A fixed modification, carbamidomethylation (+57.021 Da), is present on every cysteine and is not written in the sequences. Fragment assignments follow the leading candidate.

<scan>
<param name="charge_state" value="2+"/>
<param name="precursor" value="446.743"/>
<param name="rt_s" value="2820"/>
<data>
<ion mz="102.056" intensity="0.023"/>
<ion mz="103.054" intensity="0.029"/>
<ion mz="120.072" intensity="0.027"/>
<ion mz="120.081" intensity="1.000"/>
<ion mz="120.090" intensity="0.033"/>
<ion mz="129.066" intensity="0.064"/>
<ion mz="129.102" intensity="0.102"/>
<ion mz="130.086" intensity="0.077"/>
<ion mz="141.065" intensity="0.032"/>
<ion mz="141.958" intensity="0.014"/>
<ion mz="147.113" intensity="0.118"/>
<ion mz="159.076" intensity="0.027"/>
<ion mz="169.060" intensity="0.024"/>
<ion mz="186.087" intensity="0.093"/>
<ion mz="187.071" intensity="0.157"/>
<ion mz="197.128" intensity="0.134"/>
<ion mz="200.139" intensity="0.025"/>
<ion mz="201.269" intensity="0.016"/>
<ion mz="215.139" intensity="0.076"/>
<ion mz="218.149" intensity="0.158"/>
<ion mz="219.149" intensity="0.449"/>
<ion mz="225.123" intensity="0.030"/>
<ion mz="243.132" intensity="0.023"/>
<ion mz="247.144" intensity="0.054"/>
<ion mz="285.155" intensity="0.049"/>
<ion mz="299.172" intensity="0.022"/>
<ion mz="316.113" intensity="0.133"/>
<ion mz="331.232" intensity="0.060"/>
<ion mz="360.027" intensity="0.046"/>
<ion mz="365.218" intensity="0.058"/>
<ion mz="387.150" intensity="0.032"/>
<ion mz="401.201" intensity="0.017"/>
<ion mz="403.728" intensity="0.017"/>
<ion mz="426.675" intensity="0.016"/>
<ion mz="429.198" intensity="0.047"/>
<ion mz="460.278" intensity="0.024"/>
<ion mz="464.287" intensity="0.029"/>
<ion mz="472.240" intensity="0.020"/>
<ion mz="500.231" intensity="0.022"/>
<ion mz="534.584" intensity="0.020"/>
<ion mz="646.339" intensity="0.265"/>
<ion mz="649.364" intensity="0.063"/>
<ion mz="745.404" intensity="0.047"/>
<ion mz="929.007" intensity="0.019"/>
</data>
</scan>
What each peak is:
147.113  y1
218.149  y2
331.232  y3
460.278  y4
646.339  y6
745.404  y7
247.144  b2
129.102  y1-H2O
130.086  y1-NH3
200.139  y2-H2O
219.149  a2
159.076  GE-CO internal
169.060  GE-H2O internal
187.071  GE internal
215.139  EL-CO internal
225.123  EL-H2O internal
243.132  EL internal
316.113  GEE internal
429.198  GEEL internal
102.056  Imm-E
120.081  Imm-F
Possible peptides:
1. FVGEELAK [0.99]
Mods: none
Cleavages seen: 6 of 7
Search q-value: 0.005
Precursor neutral mass: 891.471 Da

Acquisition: The peptides come from proteins digested with trypsin. Spectra from Q Exactive, fragmentation method HCD.